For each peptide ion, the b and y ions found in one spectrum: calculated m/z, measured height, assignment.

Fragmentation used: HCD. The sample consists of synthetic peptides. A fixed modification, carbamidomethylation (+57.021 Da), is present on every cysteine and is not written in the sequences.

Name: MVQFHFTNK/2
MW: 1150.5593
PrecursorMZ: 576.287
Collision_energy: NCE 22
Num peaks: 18
147.113 15 y(1)
231.116 65 b(2)
261.156 14 y(2)
359.175 55 b(3)
362.203 22 y(3)
397.203 1 y(6)^2+
461.233 100 y(7)^2+
506.243 13 b(4)
509.272 34 y(4)
510.767 48 y(8)^2+
643.302 21 b(5)
646.331 51 y(5)
790.370 16 b(6)
793.399 75 y(6)
891.418 14 b(7)
921.458 99 y(7)
1005.461 16 b(8)
1020.526 14 y(8)

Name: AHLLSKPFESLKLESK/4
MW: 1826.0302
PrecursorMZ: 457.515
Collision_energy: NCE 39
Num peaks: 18
147.113 37 y(1)
209.103 100 b(2)
234.145 41 y(2)
322.187 57 b(3)
363.187 12 y(3)
435.271 8 b(4)
467.266 3 y(8)^2+
476.271 25 y(4)
522.303 6 b(5)
540.800 7 y(9)^2+
589.327 15 y(10)^2+
604.366 16 y(5)
717.451 7 y(6)
797.454 6 b(14)^2+
804.483 9 y(7)
933.525 14 y(8)
1080.594 9 y(9)
1177.646 5 y(10)

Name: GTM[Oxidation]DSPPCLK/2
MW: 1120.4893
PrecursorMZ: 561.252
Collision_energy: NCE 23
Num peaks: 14
147.113 18 y(1)
159.076 10 b(2)
260.197 6 y(2)
306.112 10 b(3)
421.139 18 b(4)
482.217 100 y(8)^2+
508.171 42 b(5)
517.280 18 y(4)
532.741 12 y(9)^2+
614.333 92 y(5)
701.365 32 y(6)
816.392 46 y(7)
963.427 9 y(8)
975.391 8 b(9)

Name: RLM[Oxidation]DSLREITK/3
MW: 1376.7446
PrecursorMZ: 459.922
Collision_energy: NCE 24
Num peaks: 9
147.113 29 y(1)
248.160 10 y(2)
361.245 5 y(3)
423.756 58 y(7)^2+
444.740 4 b(7)^2+
509.261 17 b(8)^2+
532.255 30 b(4)
565.803 28 b(9)^2+
616.327 100 b(10)^2+

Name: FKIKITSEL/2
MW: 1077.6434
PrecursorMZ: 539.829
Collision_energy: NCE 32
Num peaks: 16
132.102 67 y(1)
261.145 6 y(2)
276.171 56 b(2)
389.255 35 b(3)
449.224 11 y(4)
466.295 22 y(8)^2+
474.282 10 b(8)^2+
517.350 12 b(4)
562.308 7 y(5)
630.434 18 b(5)
690.403 45 y(6)
731.481 15 b(6)
803.487 100 y(7)
818.513 16 b(7)
931.582 10 y(8)
947.556 46 b(8)

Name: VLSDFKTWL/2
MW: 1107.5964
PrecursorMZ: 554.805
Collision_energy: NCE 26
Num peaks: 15
132.102 6 y(1)
213.160 40 b(2)
300.192 3 b(3)
318.181 2 y(2)
419.229 2 y(3)
448.729 2 y(7)^2+
505.271 5 y(8)^2+
547.324 4 y(4)
690.382 1 b(6)
694.392 9 y(5)
791.430 4 b(7)
809.419 9 y(6)
896.451 100 y(7)
977.509 5 b(8)
1009.535 14 y(8)

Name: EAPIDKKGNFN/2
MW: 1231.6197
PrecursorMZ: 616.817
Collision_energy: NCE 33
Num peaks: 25
133.061 4 y(1)
201.087 6 b(2)
280.129 9 y(2)
298.140 2 b(3)
354.195 1 y(6)^2+
394.172 1 y(3)
411.224 1 b(4)
411.709 1 y(7)^2+
420.235 1 b(8)^2+
451.194 1 y(4)
468.251 4 y(8)^2+
477.256 1 b(9)^2+
516.777 100 y(9)^2+
526.251 1 b(5)
550.790 2 b(10)^2+
552.296 10 y(10)^2+
579.289 5 y(5)
707.383 8 y(6)
782.441 1 b(7)
822.410 17 y(7)
839.462 1 b(8)
935.495 7 y(8)
953.505 1 b(9)
1032.547 9 y(9)
1100.573 1 b(10)